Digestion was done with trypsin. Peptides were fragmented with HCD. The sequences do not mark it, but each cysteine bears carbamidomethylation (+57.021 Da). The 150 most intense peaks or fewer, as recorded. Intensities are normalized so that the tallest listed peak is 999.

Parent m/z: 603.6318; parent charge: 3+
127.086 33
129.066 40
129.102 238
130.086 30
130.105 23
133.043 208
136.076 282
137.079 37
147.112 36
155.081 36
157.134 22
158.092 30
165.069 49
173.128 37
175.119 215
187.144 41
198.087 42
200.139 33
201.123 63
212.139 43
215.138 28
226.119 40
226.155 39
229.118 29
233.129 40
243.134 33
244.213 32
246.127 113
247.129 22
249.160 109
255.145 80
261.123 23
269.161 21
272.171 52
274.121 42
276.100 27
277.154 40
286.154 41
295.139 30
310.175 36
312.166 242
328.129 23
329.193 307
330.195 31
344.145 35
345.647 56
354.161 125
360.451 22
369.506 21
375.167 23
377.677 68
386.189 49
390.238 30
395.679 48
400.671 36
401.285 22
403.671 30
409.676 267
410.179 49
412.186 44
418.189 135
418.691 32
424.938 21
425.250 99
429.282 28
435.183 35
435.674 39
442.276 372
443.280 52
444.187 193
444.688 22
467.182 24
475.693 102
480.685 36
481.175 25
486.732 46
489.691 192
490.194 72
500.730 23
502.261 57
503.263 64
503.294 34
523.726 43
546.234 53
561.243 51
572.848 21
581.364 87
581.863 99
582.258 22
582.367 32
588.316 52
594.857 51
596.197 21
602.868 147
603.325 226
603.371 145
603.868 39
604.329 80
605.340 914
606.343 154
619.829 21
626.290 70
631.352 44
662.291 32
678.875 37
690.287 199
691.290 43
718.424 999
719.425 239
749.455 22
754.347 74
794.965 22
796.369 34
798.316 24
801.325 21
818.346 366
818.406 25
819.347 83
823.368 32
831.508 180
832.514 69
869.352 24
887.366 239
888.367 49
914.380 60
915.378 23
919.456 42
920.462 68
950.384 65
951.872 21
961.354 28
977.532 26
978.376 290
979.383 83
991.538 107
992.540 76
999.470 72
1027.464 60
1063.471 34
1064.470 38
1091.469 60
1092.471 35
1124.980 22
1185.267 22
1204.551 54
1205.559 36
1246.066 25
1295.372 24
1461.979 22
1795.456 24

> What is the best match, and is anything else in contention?
M[+15.9949]QREEQCILYLGPR (very strong, 99%)

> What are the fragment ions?
175.119 [y1], 272.171 [y2], 329.193 [y3], 442.276 [y4], 605.340 [y5], 718.424 [y6], 831.508 [y7], 991.538 [y8], 276.100 [b2], 561.243 [b4], 690.287 [b5], 345.647 [b5^2], 818.346 [b6], 409.676 [b6^2], 978.376 [b7], 489.691 [b7^2], 1091.469 [b8], 546.234 [b8^2], 1204.551 [b9], 158.092 [y1-17], 255.145 [y2-17], 312.166 [y3-17], 425.250 [y4-17], 588.316 [y5-17], 626.290 [b5-64], 754.347 [b6-64], 801.325 [b6-17], 400.671 [b6-18^2], 914.380 [b7-64], 961.354 [b7-17], 480.685 [b7-18^2], 481.175 [b7-17^2], 1027.464 [b8-64], 662.291 [a5], 950.384 [a7], 1063.471 [a8], 127.086 [int GP-28], 155.081 [int GP], 246.127 [int CI-28], 249.160 [int LY-28], 274.121 [int CI], 277.154 [int LY], 390.238 [int ILY], 133.043 [imm. C(cam)], 136.076 [imm. Y], 137.079 [imm. Y iso1], 247.129 [int CI-28 iso1], 330.195 [y3 iso1], 410.179 [b6^2 iso1], 443.280 [y4 iso1], 490.194 [b7^2 iso1], 606.343 [y5 iso1], 691.290 [b5 iso1], 719.425 [y6 iso1], 819.347 [b6 iso1], 832.514 [y7 iso1], 915.378 [b7-64 iso1], 979.383 [b7 iso1], 992.540 [y8 iso1], 1064.470 [a8 iso1], 1092.471 [b8 iso1], 1205.559 [b9 iso1]

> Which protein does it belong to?
Peptidyl-prolyl cis-trans isomerase FKBP5 (FKBP5, Q13451), residues 209 to 222.